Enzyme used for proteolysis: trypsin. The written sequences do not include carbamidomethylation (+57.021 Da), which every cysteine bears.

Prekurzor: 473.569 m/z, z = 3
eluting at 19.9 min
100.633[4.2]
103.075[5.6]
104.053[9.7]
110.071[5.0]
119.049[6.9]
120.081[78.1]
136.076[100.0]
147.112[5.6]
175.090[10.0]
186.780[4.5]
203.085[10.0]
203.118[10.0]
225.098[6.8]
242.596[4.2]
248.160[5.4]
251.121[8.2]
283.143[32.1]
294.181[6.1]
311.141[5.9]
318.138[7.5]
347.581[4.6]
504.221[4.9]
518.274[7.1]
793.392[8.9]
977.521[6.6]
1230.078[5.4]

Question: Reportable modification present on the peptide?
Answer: No, none to report.

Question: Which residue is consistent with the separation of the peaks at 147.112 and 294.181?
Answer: Gap: 147.069 | Match: phenylalanine (F) | Residue mass: 147.068

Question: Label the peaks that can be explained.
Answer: {"y1 +K": 147.11, "y2 +F": 294.18, "y4 +SH": 518.27, "y6 +FQ": 793.39, "y8 +AL": 977.52, "b2 +YF": 311.14, "a2": 283.14, "internal MA-CO": 175.09, "internal MA": 203.09, "internal SH": 225.10, "Imm-M": 104.05, "Imm-H": 110.07, "Imm-F": 120.08, "Imm-Y": 136.08}

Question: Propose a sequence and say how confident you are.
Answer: YFMALFQSHFK, confident

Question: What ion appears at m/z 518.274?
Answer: m/z 518.274: y4, the last 4 residues (SHFK), charge 1+.

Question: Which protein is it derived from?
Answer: Periplasmic protein (B0X41_03985, A0AB36KDZ8, Helicobacter pylori), residues 271 to 281; it is shared, with other genes numbering 22.

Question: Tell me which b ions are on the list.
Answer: b2.